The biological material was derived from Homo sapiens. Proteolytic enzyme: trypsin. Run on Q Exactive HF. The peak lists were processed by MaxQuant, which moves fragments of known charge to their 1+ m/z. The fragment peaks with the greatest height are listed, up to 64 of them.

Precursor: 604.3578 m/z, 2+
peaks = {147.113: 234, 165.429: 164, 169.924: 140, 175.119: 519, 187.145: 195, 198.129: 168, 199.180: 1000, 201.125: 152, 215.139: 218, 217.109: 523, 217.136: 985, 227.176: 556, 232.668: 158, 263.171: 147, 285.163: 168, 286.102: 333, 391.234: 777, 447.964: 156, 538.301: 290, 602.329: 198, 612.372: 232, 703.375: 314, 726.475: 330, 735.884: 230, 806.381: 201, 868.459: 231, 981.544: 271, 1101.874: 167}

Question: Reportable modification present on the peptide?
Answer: No modifications to list.

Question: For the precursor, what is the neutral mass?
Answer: Neutral mass: 1206.701 Da; formula: (m/z − 1.00728) × 2.

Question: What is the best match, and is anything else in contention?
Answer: LLLTTQFPFK
Probability correct: 0.99

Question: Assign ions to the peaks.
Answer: 199.18 (a2), 391.23 (y3), 227.18 (b2), 538.30 (y4), 981.54 (y8), 147.11 (y1), 868.46 (y7)

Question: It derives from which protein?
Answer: Origin recognition complex subunit 3 (ORC3, Q9UBD5), residues 292 to 301.

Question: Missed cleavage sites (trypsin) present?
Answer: The peptide contains none.